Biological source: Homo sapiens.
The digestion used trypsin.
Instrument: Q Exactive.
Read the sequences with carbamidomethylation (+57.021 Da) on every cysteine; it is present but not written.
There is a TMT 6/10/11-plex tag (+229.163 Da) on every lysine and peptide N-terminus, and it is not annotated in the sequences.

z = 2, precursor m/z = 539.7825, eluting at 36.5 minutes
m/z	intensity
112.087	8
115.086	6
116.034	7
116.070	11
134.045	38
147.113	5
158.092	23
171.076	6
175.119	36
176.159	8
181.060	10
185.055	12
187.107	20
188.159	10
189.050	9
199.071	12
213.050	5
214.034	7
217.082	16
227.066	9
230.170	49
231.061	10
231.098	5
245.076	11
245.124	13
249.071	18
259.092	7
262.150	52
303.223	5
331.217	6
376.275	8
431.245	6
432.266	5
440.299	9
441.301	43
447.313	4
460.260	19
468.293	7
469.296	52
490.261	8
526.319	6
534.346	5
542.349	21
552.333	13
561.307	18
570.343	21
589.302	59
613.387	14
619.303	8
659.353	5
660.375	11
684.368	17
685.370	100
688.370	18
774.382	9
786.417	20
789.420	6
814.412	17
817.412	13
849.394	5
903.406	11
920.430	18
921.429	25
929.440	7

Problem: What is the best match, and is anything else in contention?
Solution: TEEVESR (secure, 99%)

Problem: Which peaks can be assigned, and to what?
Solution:
112.087 imm. R-NH3
158.092 y1-NH3
175.119 y1
230.170 tag ion
245.124 y2-NH3
262.150 y2
303.223 a1
331.217 b1
432.266 a2
460.260 b2
490.261 y4
561.307 a3
589.302 b3
619.303 y5
660.375 a4
688.370 b4
789.420 a5
817.412 b5

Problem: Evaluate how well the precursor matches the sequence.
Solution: -0.1 ppm, based on a calculated m/z of 539.7825.

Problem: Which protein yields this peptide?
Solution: G patch domain-containing protein 4 (GPATCH4, Q5T3I0), residues 321 to 327.

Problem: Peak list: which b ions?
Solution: b1, b2, b3, b4 and b5.

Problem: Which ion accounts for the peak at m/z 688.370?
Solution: Ion b4 is the peak at m/z 688.370: the first 4 residues (TEEV), charge 1+.